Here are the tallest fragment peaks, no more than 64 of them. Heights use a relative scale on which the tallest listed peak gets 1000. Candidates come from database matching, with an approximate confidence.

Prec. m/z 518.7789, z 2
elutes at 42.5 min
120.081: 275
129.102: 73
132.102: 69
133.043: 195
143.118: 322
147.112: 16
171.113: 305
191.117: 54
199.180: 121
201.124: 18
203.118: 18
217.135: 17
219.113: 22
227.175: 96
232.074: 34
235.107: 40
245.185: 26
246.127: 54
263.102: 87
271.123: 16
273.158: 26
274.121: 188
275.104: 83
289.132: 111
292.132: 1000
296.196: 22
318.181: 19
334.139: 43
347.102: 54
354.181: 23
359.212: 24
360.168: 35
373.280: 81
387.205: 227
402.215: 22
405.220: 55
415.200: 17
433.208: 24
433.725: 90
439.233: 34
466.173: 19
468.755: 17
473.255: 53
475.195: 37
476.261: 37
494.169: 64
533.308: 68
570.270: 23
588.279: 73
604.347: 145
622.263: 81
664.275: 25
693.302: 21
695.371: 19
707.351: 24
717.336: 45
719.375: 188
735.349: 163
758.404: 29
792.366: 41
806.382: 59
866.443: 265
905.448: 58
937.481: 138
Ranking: {"VAFDAC[Carbamidomethyl]KLL": 0.99}
Molecular formula: C47H77N11O13S | Monoisotopic mass: 1035.5423 Da | Share of listed intensity explained: 48% | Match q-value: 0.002 | Observed mass: 1035.543 Da | Termini: one end was not made by the enzyme | Order not fixed by the main ion series: none
Annotation: 120.081 = immonium F; 132.102 = y1; 133.043 = immonium C(cam); 143.118 = a2; 171.113 = b2; 227.175 = y2-H2O; 245.185 = y2; 318.181 = b3; 334.139 = AFD internal; 347.102 = DAC[Carbamidomethyl] internal; 360.168 = AC[Carbamidomethyl]K internal; 373.280 = y3; 402.215 = C[Carbamidomethyl]KL internal; 415.200 = b4-H2O; 433.208 = b4; 433.725 = y7^2; 473.255 = AC[Carbamidomethyl]KL internal; 475.195 = DAC[Carbamidomethyl]K internal; 494.169 = FDAC[Carbamidomethyl] internal; 533.308 = y4; 604.347 = y5; 664.275 = b6; 719.375 = y6; 792.366 = b7; 866.443 = y7; 905.448 = b8; 937.481 = y8

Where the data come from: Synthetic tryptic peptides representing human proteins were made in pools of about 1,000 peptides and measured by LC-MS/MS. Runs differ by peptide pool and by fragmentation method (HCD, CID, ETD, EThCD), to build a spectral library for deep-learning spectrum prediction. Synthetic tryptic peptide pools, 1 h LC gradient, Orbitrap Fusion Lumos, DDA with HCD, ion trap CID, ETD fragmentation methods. Sample details: run type: standard; material: synthetic tryptic peptide pool. Fragmented using HCD. These are synthetic peptides, not a digest.